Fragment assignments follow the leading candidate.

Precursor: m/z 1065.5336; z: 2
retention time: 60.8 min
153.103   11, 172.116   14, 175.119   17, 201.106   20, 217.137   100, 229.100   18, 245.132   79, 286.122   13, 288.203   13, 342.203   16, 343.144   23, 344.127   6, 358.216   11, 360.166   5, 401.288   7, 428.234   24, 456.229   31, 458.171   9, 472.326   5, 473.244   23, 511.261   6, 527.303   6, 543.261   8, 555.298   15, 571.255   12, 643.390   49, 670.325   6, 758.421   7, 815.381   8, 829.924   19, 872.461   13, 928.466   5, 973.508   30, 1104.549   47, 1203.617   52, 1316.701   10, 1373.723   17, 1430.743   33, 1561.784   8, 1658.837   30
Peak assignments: no ion series assigned
Interpretation: no peptide assigned
Measured neutral mass: 2129.053 Da

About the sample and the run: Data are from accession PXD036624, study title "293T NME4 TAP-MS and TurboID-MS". Sample species: Homo sapiens. Sample conditions: strain: HEK293T; material: cells; treatment: bait: NME4. Digestion of the proteins employed trypsin. The instrument was Q Exactive HF, and the fragmentation method was HCD.